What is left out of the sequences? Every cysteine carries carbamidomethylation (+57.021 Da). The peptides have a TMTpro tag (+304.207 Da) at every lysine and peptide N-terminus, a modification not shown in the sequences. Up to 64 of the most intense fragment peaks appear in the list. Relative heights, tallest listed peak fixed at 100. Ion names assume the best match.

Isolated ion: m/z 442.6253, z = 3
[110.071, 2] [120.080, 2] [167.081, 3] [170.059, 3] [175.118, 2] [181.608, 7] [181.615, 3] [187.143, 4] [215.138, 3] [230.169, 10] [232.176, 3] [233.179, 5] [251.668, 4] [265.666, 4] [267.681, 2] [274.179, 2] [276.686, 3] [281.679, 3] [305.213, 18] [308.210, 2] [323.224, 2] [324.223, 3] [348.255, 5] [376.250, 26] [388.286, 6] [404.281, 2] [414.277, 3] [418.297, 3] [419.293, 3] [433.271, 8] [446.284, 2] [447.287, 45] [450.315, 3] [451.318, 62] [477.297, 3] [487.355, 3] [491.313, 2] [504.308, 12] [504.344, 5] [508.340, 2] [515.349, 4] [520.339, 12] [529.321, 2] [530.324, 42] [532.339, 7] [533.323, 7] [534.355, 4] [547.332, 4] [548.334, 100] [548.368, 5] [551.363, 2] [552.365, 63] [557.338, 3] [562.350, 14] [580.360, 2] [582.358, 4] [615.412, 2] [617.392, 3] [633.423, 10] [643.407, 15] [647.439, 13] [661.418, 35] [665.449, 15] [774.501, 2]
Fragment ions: y1 +K 451.318, y2 +T 552.365, y2(2+) 276.686, y3 +L 665.449, b1 +A 376.250, b2 +A 447.287, b3 +T 548.334, b4 +I 661.418, b5 +L 774.501, y2-H2O 534.355, y2-H2O(2+) 267.681, y3-H2O 647.439, y3-H2O(2+) 324.223, b3-H2O 530.324, b4-H2O 643.407, a1 348.255, a2 419.293, a3 520.339, a4 633.423, internal-TI-CO 187.143, internal-TI 215.138, whole tag 305.213
Plausible peptides:
- AATILTK - good, 95%
Taxon: Homo sapiens; Precursor neutral mass: 1324.854 Da

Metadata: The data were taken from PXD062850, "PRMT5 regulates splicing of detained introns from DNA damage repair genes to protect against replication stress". In terms of species, the sample is from Homo sapiens. Experimental condition: material: Merkel cell carcinoma cells. Proteins were cut into peptides with trypsin. Acquisition: HCD on Orbitrap Eclipse.